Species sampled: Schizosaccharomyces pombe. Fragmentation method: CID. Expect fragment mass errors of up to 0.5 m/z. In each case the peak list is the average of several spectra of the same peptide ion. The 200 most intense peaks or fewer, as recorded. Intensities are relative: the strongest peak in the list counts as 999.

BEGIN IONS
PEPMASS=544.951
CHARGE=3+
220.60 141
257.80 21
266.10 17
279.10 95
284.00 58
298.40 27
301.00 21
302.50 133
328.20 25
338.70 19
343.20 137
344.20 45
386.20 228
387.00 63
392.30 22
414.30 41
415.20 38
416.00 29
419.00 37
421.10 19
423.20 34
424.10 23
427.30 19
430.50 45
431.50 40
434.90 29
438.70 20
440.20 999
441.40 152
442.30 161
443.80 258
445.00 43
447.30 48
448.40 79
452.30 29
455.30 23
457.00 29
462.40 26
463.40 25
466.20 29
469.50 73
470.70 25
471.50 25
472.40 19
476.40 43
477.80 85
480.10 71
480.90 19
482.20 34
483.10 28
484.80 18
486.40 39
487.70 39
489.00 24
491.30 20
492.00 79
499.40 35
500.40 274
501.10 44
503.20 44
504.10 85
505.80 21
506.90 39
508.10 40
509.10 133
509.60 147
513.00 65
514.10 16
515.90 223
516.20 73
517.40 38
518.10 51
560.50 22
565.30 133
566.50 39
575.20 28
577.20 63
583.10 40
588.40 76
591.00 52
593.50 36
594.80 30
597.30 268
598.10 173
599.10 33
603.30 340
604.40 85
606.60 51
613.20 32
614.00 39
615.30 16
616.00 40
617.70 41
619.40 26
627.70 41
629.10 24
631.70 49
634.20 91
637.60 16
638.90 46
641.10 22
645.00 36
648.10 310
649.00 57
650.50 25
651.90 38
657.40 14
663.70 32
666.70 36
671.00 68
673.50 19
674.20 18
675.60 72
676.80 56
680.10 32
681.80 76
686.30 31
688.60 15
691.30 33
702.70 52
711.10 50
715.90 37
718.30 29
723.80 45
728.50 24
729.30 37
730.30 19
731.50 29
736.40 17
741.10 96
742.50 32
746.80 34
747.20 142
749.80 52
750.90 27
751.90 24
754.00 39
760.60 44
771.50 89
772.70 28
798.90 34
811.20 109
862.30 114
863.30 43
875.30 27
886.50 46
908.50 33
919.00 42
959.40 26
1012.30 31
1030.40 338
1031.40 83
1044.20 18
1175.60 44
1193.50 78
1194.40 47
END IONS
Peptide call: AGATFSVIDPAYPPAR [99%]
PTMs: none; Formula: C75H113N19O22; Calculated monoisotopic mass: 1631.8308 Da; Residues the ladder does not order: A1-T4, F5-V7, P14-R16
Annotated peaks:
m/z 343.20: y3
m/z 440.20: y4
m/z 220.60: y4++
m/z 603.30: y5
m/z 771.50: y7
m/z 386.20: y7++
m/z 443.80: y8++
m/z 500.40: y9++
m/z 301.00: b4
m/z 634.20: b7
m/z 747.20: b8
m/z 862.30: b9
m/z 959.40: b10
m/z 1030.40: b11
m/z 515.90: b11++
m/z 1193.50: b12
m/z 597.30: b12++
m/z 441.40: y4 iso1
m/z 604.40: y5 iso1
m/z 863.30: b9 iso1
m/z 1031.40: b11 iso1
m/z 1194.40: b12 iso1